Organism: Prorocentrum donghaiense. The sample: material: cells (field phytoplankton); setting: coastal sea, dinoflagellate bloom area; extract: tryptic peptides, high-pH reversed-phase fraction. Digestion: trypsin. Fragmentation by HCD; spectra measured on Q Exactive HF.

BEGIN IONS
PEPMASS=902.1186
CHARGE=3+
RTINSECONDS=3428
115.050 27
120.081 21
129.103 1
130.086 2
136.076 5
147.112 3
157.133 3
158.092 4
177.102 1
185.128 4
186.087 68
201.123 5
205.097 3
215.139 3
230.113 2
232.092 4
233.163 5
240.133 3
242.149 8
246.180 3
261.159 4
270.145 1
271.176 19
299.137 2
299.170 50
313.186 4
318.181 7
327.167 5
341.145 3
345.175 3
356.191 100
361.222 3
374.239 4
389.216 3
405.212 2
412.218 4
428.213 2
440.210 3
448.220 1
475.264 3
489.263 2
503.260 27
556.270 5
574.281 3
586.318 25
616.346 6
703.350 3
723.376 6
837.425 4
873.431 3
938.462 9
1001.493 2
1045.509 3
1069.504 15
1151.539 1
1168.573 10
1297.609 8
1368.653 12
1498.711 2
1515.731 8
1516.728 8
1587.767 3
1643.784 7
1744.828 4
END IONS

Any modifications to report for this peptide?
Yep: carbamylation on the N-terminus.

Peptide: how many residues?
Number of residues: 26.

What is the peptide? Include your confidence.
[+43.0058]-AALGFISGSLTGAFAEVMTNHPDQVK
ID confidence: probable

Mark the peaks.
115.05 -> b1, 120.08 -> Imm-F, 129.10 -> y1-H2O, 130.09 -> y1-NH3, 147.11 -> y1, 157.13 -> internal AL-CO, 158.09 -> a2, 177.10 -> internal GF-CO, 185.13 -> internal AL, 186.09 -> b2, 201.12 -> internal IS, 205.10 -> internal GF, 215.14 -> internal LT, 230.11 -> internal TGA, 232.09 -> internal SGS, 233.16 -> internal FI-CO, 242.15 -> internal ALG, 246.18 -> y2, 261.16 -> internal FI, 271.18 -> a3, 299.17 -> b3, 318.18 -> internal LGF, 341.15 -> internal PDQ, 345.18 -> internal ISGS, 356.19 -> b4, 374.24 -> y3, 389.22 -> internal ALGF, 405.21 -> internal GFIS, 440.21 -> internal PDQV, 475.26 -> a5, 489.26 -> y4, 503.26 -> b5, 586.32 -> y5, 616.35 -> b6, 723.38 -> y6, 837.43 -> y7, 938.46 -> y8, 1001.49 -> y19++, 1069.50 -> y9, 1151.54 -> y10-NH3, 1168.57 -> y10, 1297.61 -> y11, 1368.65 -> y12, 1515.73 -> y13, 1516.73 -> y13 M+1, 1643.78 -> y15, 1744.83 -> y16

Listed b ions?
b1, b2, b3, b4, b5 and b6.

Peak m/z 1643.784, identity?
m/z 1643.784 is due to y15, that is, the last 15 residues (GAFAEVMTNHPDQVK), charge 1+.